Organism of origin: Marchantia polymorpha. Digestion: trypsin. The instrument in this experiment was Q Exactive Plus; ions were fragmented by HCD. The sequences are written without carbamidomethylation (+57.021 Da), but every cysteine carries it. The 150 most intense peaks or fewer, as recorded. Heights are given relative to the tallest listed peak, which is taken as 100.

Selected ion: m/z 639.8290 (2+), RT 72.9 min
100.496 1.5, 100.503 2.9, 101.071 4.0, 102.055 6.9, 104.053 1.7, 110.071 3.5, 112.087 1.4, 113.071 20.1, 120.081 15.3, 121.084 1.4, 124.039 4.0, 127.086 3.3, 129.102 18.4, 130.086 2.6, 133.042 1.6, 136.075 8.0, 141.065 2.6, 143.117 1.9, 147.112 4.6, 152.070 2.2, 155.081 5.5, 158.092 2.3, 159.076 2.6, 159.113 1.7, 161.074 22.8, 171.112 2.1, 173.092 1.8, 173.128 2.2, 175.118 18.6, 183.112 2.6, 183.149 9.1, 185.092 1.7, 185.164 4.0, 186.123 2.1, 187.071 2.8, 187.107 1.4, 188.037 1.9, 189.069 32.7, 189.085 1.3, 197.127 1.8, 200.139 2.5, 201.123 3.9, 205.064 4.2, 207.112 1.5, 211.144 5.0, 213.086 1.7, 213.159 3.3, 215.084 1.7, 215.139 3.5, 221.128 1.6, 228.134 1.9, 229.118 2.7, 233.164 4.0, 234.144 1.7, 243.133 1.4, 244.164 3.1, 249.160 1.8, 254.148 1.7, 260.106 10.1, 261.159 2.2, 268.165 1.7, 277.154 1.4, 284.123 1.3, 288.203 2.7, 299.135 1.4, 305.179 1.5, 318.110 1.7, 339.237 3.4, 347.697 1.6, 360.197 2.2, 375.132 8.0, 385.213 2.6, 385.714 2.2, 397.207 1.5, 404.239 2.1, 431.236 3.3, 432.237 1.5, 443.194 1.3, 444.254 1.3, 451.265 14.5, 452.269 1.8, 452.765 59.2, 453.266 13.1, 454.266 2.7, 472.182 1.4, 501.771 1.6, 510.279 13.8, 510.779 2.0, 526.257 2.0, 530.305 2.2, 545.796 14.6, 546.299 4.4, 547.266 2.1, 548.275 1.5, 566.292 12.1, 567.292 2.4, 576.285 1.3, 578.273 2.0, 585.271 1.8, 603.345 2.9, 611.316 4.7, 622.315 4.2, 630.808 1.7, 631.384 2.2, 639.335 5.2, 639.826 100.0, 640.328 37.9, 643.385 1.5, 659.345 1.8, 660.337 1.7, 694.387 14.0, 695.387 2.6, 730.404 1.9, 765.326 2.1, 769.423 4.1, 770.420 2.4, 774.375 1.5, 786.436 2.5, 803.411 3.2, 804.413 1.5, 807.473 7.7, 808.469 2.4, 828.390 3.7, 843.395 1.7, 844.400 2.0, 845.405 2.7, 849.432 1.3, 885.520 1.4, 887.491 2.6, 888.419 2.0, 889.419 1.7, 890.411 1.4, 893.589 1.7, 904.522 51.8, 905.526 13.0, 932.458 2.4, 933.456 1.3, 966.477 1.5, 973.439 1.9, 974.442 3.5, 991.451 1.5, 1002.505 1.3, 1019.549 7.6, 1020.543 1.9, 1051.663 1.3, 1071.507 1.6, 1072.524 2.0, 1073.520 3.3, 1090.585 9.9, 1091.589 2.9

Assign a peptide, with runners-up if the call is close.
GMADPLKDYIR (secure, 99%)

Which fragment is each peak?
104.053 immonium M, 112.087 immonium R-NH3, 136.075 immonium Y, 158.092 y1-NH3, 159.076 internal AD-CO, 161.074 a2, 175.118 y1, 183.149 internal PL-CO, 185.092 internal DP-CO, 187.071 internal AD, 189.069 b2, 211.144 internal PL, 213.086 internal DP, 249.160 internal YI-CO, 260.106 b3, 277.154 internal YI, 284.123 internal ADP, 288.203 y2, 318.110 internal MAD, 339.237 internal PLK, 347.697 y5^2, 375.132 b4, 397.207 internal ADPL, 404.239 y6^2, 444.254 y7-NH3^2, 451.265 y3, 452.269 y3 M+1, 452.765 y7^2, 453.266 y7^2 M+1, 454.266 internal DPLK, 472.182 b5, 510.279 y8^2, 510.779 y8^2 M+1, 545.796 y9^2, 546.299 y9^2 M+1, 566.292 y4, 567.292 y4 M+1, 585.271 b6, 611.316 y10^2, 639.826 p^2, 640.328 p^2 M+1, 694.387 y5, 695.387 y5 M+1, 807.473 y6, 808.469 y6 M+1, 828.390 b8, 887.491 y7-NH3, 904.522 y7, 905.526 y7 M+1, 973.439 b9-H2O, 991.451 b9, 1019.549 y8, 1090.585 y9, 1091.589 y9 M+1

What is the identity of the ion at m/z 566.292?
Ion y4 is the peak at m/z 566.292: the last 4 residues (DYIR), charge 1+.

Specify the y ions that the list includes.
y1, y2, y3, y4, y5, y6, y7, y8, y9 and y10.

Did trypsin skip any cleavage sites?
1 missed, following K7.